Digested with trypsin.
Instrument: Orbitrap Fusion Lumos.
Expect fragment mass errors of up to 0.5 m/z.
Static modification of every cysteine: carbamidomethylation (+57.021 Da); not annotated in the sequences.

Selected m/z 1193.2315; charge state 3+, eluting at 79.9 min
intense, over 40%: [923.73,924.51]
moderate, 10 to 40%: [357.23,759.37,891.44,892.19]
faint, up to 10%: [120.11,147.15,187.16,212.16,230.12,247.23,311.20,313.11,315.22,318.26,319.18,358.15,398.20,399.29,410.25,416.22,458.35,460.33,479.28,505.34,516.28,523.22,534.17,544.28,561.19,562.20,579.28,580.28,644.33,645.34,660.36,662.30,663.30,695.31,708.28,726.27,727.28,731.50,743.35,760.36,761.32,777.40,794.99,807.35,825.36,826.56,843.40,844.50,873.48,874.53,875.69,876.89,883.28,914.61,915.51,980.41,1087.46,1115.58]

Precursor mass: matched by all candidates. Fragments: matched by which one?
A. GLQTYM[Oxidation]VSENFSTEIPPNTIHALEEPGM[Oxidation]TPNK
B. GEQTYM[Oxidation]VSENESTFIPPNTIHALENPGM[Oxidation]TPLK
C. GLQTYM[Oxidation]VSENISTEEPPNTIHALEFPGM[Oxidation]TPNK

Answer: B

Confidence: secure
Fragment ions:
  147.15 y1
  357.23 y3
  458.35 y4
  662.30 y6
  759.37 y7
  873.48 y8
  1115.58 y10
  923.73 y17^2+
  187.16 b2
  315.22 b3
  416.22 b4
  579.28 b5
  726.27 b6
  825.36 b7
  915.51 b16^2+
  644.33 y6-H2O
  645.34 y6-NH3
  398.20 b4-H2O
  561.19 b5-H2O
  708.28 b6-H2O
  807.35 b7-H2O
  120.11 imm(F)
  663.30 y6 isotope